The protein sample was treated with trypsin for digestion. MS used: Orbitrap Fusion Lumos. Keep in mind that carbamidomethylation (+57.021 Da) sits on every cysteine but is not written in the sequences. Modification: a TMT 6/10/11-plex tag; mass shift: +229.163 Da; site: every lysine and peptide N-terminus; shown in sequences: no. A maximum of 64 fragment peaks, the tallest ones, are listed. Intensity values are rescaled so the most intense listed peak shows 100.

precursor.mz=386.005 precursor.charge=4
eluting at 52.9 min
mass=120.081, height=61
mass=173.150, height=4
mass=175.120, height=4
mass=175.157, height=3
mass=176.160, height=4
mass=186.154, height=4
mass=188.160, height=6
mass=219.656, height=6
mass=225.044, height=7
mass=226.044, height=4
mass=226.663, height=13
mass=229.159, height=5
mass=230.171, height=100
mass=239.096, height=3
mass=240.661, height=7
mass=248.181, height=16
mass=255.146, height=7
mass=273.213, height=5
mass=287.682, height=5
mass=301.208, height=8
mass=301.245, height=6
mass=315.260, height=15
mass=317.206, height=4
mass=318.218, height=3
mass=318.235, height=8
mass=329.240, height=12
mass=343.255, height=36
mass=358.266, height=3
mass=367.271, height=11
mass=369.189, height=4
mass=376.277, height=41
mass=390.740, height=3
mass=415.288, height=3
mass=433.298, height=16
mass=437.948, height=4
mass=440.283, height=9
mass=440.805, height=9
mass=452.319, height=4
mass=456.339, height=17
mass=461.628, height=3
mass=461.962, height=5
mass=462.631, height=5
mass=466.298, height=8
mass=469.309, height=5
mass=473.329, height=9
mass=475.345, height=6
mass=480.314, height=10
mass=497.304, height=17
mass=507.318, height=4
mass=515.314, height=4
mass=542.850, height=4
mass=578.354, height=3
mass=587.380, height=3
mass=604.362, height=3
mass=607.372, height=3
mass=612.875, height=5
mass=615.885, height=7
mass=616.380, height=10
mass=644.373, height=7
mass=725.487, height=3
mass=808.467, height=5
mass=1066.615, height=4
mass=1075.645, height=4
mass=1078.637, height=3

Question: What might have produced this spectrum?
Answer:
1) ARGFFKK: 99%

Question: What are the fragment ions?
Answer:
mz,ion
120.081,imm. F
229.159,b2(2+)
230.171,tag ion
273.213,a1
301.208,b1
358.266,y1-H2O
367.271,y2(2+)
376.277,y1
440.283,b2-NH3
440.805,y3(2+)
497.304,b3-NH3
542.850,y5(2+)
644.373,b4-NH3
808.467,b5

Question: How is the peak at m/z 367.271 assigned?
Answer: At m/z 367.271 the ion is y2(2+), which denotes the last 2 residues (KK), charge 2+.

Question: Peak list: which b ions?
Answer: b1, b2 and b5.

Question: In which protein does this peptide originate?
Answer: Pyruvate kinase PKM (Pkm, P52480), residues 499 to 505.

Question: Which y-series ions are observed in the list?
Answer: y1, y2, y3 and y5.